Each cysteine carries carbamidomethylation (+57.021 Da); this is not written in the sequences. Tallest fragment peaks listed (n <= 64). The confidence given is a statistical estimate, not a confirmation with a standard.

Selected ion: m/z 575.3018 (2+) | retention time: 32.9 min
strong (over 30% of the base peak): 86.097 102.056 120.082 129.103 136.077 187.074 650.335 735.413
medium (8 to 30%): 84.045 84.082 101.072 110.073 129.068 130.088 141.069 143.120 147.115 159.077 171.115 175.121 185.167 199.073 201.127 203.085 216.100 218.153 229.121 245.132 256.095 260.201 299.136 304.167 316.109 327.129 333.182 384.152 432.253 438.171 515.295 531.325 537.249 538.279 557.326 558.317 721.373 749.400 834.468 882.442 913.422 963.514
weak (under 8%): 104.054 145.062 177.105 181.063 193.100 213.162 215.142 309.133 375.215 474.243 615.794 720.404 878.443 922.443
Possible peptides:
- GEEVGFVVDAK | 99%
Calculated mass: 1148.5714 Da | Precursor mass error: +15.4 ppm | Observed mass: 1148.589 Da | Residues the ladder does not order: G1-E2, E3-V4, G5-F6
Peak assignments:
ion	m/z
immonium E-H2O	84.045
immonium K-NH3	84.082
immonium E	102.056
immonium F	120.082
y1-H2O	129.103
y1-NH3	130.088
y1	147.115
a2	159.077
b2	187.074
y2-NH3	201.127
y2	218.153
internal VGF	304.167
y3	333.182
y4	432.253
y5	531.325
y10-NH3++	538.279
y7	735.413
y9	963.514

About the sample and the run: In terms of species, the sample is from Homo sapiens. Human proximal tubular HK-2 cells were exposed to sodium oxalate (with sodium selenite also studied) to investigate oxalate-induced injury and ferroptosis by label-free proteomics. These runs hold untreated HK-2 cells and sodium oxalate-treated cells, three replicates each. Sample conditions: strain: HK-2; material: cells; treatment: sodium oxalate. Proteins were digested with trypsin. MS/MS on Q Exactive, fragmentation by HCD.